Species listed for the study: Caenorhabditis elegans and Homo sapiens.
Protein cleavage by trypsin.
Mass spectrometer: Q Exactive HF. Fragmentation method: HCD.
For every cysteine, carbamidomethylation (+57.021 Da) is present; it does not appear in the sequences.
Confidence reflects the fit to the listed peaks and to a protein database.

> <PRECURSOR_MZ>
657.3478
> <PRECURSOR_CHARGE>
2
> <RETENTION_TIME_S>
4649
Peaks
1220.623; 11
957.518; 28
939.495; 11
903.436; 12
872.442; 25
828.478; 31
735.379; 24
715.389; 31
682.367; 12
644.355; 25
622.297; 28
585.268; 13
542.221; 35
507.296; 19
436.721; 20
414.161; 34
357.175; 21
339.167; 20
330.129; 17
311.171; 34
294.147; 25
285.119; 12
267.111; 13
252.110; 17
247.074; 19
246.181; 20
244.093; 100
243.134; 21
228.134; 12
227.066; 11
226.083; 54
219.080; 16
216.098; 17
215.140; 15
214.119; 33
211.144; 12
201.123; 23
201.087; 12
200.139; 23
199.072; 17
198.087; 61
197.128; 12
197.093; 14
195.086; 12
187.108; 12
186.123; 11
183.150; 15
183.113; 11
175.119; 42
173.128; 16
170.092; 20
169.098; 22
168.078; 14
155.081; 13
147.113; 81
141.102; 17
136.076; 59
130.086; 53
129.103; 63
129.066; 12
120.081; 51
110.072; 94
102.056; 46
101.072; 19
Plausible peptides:
1. ENIELAHNFVK	high
Chemical formula: C59H92N16O18
Theoretical neutral mass: 1312.6776 Da
Protein match: N-terminal acetyltransferase B complex subunit NAA25 homolog (cra-1, Q21986)
Location: 285-295
Measured neutral mass: 1312.681 Da
Residues the ladder does not order: E1-N2, N8-F9
Matched peaks: 147.113 y1 +K, 246.181 y2 +V, 507.296 y4 +NF, 644.355 y5 +H, 715.389 y6 +A, 828.478 y7 +L, 957.518 y8 +E, 244.093 b2 +EN, 357.175 b3 +I, 129.103 y1-H2O, 130.086 y1-NH3, 939.495 y8-H2O, 226.083 b2-H2O, 227.066 b2-NH3, 339.167 b3-H2O, 903.436 b8-H2O, 102.056 a1, 216.098 a2, 200.139 internal NI-CO, 215.140 internal IE-CO, 228.134 internal NI, 243.134 internal IE, 252.110 internal HN, 110.072 imm H, 120.081 imm F
Likely interfering peptide: EAEIHLGNFER (2+, m/z 657.83): 175.119 y1, 201.087 b2, 330.129 b3, 622.297 y5, 735.379 y6, 872.442 y7